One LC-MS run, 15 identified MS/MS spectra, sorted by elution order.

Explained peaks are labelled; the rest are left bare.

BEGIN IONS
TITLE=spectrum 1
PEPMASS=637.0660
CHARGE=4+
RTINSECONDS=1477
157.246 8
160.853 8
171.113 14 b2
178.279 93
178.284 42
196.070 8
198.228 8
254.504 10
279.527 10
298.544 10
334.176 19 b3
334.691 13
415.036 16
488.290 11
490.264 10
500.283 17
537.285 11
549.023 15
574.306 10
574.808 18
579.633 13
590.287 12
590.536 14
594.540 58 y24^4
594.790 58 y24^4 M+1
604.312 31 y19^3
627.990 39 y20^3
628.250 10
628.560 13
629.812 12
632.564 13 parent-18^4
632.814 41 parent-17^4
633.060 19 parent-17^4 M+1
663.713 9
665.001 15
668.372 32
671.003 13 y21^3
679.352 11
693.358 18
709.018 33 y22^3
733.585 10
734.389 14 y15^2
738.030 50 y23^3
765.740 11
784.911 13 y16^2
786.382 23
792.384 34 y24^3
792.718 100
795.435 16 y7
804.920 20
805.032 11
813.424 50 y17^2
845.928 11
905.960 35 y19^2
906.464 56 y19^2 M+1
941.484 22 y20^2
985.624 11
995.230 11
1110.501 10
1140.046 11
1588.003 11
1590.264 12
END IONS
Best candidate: GIYSNEAGQGTGPHPAAAAEVSHPVK (90%)
Explained intensity: 46% | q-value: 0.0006 | Protein's organism: Bacillus subtilis

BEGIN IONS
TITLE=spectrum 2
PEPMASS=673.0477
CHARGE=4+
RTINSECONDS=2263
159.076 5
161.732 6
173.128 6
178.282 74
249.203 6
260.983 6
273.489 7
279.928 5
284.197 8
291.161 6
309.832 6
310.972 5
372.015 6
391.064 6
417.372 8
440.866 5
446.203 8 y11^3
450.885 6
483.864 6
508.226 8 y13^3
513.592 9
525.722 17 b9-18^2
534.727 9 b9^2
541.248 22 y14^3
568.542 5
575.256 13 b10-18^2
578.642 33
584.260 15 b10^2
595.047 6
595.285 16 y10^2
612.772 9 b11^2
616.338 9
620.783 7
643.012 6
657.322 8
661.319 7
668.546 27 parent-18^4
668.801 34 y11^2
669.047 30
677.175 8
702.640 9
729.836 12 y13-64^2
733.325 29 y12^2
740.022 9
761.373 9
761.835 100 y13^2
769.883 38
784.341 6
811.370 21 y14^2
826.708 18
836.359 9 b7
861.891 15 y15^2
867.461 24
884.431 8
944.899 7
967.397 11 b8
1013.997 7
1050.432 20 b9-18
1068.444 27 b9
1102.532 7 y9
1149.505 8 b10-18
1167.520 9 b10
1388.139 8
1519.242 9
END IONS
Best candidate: VFSHYDSMTVGEM[+15.9949]SSTTVDHC[+71.0371]IR (90%)
Protein's organism: Bacillus subtilis

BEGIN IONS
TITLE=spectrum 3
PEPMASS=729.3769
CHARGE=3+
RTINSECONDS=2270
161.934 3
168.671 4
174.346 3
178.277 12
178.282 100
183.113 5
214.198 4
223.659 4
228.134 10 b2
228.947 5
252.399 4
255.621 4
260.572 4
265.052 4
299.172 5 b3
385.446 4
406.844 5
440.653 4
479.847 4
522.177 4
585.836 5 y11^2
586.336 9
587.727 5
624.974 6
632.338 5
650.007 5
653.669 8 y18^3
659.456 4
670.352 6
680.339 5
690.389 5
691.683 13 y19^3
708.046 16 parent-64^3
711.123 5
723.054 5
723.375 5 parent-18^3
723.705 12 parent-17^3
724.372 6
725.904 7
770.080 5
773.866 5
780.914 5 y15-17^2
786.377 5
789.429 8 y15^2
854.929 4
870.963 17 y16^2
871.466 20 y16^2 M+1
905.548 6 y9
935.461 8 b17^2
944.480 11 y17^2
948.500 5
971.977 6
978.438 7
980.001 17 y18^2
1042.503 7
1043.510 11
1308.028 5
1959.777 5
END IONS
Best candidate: LNAM[Oxidation]YQAAHHQFVASALAVK (90%)
Explained intensity: 35% | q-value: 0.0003 | Protein's organism: Bacillus subtilis

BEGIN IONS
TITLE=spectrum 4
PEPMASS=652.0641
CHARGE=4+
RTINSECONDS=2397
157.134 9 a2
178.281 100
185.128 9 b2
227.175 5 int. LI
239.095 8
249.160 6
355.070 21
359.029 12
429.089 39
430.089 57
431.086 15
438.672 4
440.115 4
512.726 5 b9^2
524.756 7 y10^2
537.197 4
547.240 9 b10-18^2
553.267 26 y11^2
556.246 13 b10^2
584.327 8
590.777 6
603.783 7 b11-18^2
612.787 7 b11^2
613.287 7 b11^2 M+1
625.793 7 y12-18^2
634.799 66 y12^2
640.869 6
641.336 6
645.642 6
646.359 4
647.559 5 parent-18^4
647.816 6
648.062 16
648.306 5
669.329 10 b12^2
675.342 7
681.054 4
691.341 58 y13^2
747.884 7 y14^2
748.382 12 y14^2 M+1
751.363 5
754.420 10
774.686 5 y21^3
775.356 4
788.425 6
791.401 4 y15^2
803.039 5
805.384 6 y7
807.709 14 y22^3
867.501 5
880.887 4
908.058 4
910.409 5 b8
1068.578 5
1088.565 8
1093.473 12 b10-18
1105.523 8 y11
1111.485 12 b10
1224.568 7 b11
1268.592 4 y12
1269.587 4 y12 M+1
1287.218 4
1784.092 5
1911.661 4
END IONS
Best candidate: AIVAHC[+71.0371]EDNSLIYGGSVHEGTFSK (90%)
Protein's organism: Bacillus subtilis

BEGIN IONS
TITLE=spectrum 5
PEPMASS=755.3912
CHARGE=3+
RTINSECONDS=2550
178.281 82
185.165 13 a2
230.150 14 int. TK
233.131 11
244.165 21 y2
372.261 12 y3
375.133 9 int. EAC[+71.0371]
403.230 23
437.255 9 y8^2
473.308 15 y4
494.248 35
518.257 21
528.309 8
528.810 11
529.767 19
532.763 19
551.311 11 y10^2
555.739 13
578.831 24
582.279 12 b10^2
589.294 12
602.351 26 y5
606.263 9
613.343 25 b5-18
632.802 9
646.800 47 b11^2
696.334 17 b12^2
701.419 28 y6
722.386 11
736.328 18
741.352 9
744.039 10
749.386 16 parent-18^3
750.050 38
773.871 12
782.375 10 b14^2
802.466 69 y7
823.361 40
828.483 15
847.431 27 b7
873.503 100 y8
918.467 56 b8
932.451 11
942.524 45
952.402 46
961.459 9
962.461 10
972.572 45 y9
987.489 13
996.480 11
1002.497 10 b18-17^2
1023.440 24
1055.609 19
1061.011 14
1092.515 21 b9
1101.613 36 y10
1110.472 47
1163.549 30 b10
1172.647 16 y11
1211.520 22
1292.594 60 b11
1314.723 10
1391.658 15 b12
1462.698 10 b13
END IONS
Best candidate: VLDRFSEAC[+71.0371]AEVATVETKPK (90%)
Protein's organism: Bacillus subtilis

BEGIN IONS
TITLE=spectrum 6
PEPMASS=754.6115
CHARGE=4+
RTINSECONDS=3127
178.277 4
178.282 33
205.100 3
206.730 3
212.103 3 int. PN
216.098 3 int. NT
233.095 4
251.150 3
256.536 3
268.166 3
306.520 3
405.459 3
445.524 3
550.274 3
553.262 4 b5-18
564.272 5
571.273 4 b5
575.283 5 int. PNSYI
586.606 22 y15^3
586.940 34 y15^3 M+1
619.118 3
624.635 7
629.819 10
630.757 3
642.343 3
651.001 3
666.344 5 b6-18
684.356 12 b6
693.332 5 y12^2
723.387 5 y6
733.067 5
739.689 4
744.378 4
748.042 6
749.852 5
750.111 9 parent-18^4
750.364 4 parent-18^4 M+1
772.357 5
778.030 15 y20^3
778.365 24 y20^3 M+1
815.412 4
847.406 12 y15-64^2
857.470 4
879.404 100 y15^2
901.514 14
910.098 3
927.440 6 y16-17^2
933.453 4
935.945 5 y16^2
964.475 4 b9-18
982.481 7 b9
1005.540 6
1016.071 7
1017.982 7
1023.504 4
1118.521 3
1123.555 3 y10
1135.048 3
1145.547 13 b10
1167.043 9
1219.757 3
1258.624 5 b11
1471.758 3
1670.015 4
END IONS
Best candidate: ELAEQIPNSYIPM[Oxidation]QFDNTANPDAHRK (90%)
Explained intensity: 60% | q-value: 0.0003 | Protein's organism: Bacillus subtilis

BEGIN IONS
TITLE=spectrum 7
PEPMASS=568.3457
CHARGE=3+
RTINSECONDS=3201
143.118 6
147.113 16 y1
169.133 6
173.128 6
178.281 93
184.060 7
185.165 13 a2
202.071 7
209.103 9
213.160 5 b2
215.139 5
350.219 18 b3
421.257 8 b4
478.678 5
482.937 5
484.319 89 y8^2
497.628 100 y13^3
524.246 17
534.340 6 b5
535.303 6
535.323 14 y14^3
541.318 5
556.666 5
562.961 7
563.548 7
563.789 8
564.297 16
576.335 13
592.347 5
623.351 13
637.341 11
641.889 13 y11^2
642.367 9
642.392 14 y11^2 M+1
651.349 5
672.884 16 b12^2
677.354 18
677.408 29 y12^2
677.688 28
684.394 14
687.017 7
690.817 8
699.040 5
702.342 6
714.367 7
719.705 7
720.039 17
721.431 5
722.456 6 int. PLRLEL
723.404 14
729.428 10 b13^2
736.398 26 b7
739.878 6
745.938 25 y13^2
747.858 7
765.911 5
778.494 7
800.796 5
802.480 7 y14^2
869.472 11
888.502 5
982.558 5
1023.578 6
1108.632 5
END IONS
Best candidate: VLHALSDPLRLELVK (99%)
Explained intensity: 47% | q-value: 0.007 | Protein's organism: Bacillus subtilis

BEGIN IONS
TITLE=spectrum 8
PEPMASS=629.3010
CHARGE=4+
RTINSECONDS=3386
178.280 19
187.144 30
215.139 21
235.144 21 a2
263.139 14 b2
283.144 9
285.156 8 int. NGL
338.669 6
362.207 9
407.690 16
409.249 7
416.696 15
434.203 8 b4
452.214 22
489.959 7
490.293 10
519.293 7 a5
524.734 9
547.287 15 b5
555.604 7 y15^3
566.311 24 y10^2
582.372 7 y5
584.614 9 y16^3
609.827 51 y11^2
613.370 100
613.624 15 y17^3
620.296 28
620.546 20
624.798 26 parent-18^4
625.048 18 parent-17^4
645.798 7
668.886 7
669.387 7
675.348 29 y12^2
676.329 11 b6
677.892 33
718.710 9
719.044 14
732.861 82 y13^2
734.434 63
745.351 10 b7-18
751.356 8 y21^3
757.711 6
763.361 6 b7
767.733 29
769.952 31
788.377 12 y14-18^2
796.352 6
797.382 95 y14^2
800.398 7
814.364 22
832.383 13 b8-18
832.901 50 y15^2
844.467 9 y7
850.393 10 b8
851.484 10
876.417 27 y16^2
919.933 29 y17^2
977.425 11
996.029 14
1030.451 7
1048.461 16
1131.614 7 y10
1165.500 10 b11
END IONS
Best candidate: YVNGLESSAEDMSSSLFDAHVKK (99%)
Explained intensity: 50% | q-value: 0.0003 | Protein's organism: Bacillus subtilis

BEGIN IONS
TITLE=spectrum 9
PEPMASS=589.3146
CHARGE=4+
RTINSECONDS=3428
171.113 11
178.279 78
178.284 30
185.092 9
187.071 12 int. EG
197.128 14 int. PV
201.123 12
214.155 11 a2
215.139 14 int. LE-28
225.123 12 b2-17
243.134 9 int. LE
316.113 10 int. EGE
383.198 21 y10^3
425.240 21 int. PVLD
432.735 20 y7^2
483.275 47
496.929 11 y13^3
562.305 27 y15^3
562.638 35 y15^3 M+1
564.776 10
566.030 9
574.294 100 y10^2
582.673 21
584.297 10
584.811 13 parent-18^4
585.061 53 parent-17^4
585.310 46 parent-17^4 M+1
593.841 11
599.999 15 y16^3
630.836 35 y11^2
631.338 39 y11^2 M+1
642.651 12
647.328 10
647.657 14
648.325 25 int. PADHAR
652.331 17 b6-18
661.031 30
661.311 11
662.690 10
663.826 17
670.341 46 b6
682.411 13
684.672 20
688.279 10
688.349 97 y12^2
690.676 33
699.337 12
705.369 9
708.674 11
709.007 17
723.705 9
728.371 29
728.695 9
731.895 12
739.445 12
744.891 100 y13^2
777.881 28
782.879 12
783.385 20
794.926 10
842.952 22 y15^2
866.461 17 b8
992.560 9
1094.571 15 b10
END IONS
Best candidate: QLEGELPVLDLPADHARPPMR (90%)
Explained intensity: 58% | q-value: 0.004 | Protein's organism: Bacillus subtilis

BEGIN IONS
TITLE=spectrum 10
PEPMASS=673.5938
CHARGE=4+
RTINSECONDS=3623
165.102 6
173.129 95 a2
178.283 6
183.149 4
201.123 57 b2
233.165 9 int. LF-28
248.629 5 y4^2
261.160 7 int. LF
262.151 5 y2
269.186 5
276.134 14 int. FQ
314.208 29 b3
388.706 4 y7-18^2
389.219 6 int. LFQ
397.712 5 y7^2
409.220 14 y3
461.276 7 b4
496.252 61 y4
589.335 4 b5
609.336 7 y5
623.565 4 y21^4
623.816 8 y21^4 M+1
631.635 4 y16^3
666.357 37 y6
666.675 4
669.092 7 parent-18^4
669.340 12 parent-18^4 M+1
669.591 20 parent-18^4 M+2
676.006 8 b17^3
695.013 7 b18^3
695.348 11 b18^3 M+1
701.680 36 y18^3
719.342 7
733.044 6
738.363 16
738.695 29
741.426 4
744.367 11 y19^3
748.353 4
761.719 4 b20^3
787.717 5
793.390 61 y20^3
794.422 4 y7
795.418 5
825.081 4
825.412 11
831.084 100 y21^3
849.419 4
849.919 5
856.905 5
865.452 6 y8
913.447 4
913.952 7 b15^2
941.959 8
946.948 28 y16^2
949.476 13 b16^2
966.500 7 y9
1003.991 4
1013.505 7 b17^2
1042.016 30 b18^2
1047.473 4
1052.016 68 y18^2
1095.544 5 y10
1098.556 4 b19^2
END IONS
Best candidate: SLLFQPLPERDHYETAQGLSFSR (99%)
Explained intensity: 85% | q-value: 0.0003 | Protein's organism: Bacillus subtilis

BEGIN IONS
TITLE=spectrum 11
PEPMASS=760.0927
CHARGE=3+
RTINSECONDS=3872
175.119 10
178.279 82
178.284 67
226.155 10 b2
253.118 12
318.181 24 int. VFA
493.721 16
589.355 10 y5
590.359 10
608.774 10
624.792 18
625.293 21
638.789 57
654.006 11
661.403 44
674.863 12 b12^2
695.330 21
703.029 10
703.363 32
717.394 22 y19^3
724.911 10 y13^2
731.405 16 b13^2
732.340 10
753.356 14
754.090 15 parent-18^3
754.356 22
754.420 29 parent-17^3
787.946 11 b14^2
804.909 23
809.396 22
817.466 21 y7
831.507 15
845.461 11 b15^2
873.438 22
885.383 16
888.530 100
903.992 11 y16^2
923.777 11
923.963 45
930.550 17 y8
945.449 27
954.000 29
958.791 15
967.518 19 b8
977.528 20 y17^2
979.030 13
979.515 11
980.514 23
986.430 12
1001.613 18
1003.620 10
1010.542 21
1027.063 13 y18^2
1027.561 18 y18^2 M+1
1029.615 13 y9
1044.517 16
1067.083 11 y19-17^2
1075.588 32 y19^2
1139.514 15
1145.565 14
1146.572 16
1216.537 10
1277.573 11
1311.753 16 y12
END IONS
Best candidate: KPVFAIC[+71.0371]HGPQVLIDTDLLK (90%)
Protein's organism: Bacillus subtilis

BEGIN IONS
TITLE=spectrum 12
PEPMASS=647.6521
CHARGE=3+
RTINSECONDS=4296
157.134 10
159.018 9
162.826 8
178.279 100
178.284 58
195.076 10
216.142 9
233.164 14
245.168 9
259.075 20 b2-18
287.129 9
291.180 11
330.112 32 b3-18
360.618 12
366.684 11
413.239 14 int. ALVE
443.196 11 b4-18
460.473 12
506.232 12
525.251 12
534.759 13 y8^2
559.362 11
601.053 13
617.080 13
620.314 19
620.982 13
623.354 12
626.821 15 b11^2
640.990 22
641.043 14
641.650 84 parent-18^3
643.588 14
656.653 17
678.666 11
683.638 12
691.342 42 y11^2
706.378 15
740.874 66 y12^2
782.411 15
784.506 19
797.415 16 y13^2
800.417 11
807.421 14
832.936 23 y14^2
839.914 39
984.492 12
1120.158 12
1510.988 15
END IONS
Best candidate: EM[Oxidation]ALVEIAHELFEEHK (90%)
Explained intensity: 35% | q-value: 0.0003 | Protein's organism: Bacillus subtilis

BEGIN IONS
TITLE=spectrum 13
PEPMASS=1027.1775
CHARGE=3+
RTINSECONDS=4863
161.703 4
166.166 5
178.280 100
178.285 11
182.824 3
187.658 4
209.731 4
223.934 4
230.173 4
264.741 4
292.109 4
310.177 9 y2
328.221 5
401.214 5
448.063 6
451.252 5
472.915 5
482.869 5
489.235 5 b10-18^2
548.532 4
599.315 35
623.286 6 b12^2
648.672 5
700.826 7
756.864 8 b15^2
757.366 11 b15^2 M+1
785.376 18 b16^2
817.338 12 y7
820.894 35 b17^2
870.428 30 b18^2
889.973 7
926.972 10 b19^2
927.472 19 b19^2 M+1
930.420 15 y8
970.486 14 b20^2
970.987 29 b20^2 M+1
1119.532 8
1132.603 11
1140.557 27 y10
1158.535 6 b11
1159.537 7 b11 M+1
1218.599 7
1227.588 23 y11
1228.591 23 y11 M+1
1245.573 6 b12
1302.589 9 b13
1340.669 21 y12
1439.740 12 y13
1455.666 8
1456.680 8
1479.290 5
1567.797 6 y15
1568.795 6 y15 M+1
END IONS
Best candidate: HVGGHSYGSIYSGPIGAVLSPLLGGYDDYK (90%)
Explained intensity: 57% | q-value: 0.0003 | Protein's organism: Bacillus subtilis

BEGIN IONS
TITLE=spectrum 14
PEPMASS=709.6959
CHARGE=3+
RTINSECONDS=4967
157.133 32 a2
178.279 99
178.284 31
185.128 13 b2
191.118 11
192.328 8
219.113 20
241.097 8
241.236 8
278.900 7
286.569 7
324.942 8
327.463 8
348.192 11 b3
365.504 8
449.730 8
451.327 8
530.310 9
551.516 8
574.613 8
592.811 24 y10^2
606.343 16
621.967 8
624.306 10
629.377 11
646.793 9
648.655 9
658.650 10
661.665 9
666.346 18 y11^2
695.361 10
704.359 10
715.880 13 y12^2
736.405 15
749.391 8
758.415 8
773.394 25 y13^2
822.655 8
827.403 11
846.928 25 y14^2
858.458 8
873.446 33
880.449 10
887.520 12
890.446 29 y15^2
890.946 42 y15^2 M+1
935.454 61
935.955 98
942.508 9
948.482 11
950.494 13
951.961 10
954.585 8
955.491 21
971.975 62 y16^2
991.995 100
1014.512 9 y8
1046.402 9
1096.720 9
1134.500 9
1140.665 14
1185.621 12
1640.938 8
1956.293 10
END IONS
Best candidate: AIYSFDVFGLQEIHAFNR (90%)
Explained intensity: 26% | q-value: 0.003 | Protein's organism: Bacillus subtilis

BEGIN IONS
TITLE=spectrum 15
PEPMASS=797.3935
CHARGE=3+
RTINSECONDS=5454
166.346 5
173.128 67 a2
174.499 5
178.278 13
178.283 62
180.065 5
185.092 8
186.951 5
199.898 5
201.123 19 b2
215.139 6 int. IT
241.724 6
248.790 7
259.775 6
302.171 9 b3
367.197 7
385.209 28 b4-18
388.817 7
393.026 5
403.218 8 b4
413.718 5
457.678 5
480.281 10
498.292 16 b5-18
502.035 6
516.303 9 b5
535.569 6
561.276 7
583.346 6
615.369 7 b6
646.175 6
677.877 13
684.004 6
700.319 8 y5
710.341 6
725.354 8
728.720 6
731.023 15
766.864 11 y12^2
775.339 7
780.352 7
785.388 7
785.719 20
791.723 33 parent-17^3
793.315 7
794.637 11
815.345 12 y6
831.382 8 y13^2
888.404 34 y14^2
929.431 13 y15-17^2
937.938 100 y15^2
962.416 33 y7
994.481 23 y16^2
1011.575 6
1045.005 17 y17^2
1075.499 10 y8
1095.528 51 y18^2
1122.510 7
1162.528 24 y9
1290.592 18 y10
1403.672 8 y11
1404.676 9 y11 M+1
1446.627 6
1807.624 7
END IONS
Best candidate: SITTIVNEELQSIFDDC[+71.0371]HVR (90%)
Protein's organism: Bacillus subtilis

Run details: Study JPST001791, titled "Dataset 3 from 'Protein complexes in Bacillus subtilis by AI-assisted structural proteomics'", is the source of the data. The sample was obtained from Bacillus subtilis subsp. subtilis str. 168. Cells crosslinked in suspension with DSSO, lysed; soluble proteome fractionated by protein SEC into pools; tryptic digestion; crosslinked peptides enriched by SCX and separated by peptide SEC; Orbitrap Fusion Lumos or Q Exactive HF LC-MS/MS. Sample conditions: strain: 168; material: cells, soluble proteome; treatment: in-cell crosslinking with DSSO; extract: crosslinked peptides enriched by cation exchange and size exclusion chromatography. Digestion was done with trypsin. Mass spectrometer used: Orbitrap Fusion Lumos.